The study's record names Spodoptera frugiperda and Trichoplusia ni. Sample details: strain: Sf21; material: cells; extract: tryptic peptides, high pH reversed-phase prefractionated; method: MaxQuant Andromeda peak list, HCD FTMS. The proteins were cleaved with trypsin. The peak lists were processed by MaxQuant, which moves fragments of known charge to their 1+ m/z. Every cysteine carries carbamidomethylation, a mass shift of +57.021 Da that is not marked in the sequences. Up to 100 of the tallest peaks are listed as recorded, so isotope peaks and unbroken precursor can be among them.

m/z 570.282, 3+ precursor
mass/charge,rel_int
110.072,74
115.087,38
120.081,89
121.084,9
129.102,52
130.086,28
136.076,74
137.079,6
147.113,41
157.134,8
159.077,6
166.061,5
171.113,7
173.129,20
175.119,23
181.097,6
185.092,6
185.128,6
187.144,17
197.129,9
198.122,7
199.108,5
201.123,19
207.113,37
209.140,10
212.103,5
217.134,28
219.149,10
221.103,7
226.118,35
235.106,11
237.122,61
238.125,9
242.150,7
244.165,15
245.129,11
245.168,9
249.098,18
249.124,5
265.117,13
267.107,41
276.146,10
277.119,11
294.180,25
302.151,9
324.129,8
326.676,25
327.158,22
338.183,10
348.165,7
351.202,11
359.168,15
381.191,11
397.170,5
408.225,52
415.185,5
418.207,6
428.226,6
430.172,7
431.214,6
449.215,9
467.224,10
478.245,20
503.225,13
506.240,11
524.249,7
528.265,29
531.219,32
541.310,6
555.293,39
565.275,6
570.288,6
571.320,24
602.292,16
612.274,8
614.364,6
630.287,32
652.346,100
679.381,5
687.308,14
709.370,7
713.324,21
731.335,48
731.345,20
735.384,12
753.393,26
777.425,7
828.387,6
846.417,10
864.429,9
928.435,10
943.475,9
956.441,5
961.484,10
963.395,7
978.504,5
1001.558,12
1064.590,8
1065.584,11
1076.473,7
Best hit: TYEHVTPQTPFGGFK
Certainty: secure, 99%
Runners-up: none
Chemical formula: C80H113N19O23 | Calculated monoisotopic mass: 1707.8257 Da | Explained intensity: 68% | Bonds covered: 12 of 14 | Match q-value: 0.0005 | Termini: one end was not made by the enzyme
Fragment annotation: 110.072 = immonium H, 120.081 = immonium F, 121.084 = immonium F isotope, 129.102 = y1-H2O, 130.086 = y1-NH3, 136.076 = immonium Y, 137.079 = immonium Y isotope, 147.113 = y1, 171.113 = internal TP-CO, 173.129 = internal VT-CO, 181.097 = internal TP-H2O, 198.122 = internal PQ-CO, 199.108 = internal TP, 201.123 = internal VT, 217.134 = internal PF-CO, 226.118 = internal PQ, 237.122 = a2, 238.125 = a2 isotope, 245.129 = internal PF, 249.098 = internal EH-H2O, 265.117 = b2, 267.107 = internal EH, 294.180 = y2, 302.151 = internal PFG, 326.676 = y6²⁺, 338.183 = internal HVT, 351.202 = y3, 359.168 = internal PFGG, 408.225 = y4, 430.172 = internal YEH, 467.224 = internal EHVT, 503.225 = a4, 506.240 = internal PFGGF, 531.219 = b4, 555.293 = y5, 602.292 = a5, 612.274 = b5-H2O, 630.287 = b5, 652.346 = y6, 713.324 = b6-H2O, 731.335 = b6, 735.384 = y7-H2O, 753.393 = y7, 828.387 = b7, 864.429 = y8-NH3, 956.441 = b8, 961.484 = y9-NH3, 978.504 = y9